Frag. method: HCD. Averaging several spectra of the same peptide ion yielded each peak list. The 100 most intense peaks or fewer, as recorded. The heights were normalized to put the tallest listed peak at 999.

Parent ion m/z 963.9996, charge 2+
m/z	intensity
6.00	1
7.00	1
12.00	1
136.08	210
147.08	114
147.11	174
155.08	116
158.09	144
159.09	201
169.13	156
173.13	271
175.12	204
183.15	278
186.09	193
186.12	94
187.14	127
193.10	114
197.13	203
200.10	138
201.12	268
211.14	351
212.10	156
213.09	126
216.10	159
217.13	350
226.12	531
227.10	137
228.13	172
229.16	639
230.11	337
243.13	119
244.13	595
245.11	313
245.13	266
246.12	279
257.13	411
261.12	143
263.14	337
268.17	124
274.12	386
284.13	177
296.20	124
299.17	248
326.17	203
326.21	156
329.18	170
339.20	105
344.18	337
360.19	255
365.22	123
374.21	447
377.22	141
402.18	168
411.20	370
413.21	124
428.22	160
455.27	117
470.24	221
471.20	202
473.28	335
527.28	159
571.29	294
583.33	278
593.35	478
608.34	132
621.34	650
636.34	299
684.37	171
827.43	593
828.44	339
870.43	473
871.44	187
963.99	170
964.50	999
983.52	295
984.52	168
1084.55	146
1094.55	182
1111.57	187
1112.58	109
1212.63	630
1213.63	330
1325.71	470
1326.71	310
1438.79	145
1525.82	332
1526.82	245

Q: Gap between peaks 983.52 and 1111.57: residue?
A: The gap comes to 128.05. The residue that fits is glutamine (Q), residue mass 128.06.

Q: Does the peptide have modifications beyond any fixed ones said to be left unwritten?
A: No modifications to list.

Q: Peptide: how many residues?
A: The peptide has 17 residues.

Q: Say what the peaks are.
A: 147.11: y1 +K, 413.21: y3 +HE, 470.24: y4 +G, 571.29: y5 +T, 684.37: y6 +I, 870.43: y8 +GE, 983.52: y9 +L, 1111.57: y10 +Q, 1212.63: y11 +T, 1325.71: y12 +L, 1438.79: y13 +L, 1525.82: y14 +S, 827.43: y15^2+ +Q, 274.12: b2 +SW, 402.18: b3 +Q, 1094.55: y10-NH3, 471.20: b4-H2O, 246.12: a2, 963.99: parent^2+, 299.17: int. QLG, 326.17: int. EIT-H2O, 329.18: int. QSL, 344.18: int. EIT, 428.22: int. QLGE, 159.09: immonium W, 871.44: y8 iso1, 984.52: y9 iso1, 1112.58: y10 iso1, 1213.63: y11 iso1, 1326.71: y12 iso1, 1526.82: y14 iso1

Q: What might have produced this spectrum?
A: SWQSLLTQLGEITGHEK [confident]

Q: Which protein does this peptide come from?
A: Ferric enterobactin-binding periplasmic protein FepB (fepB, P0AEL6), residues 151 to 167.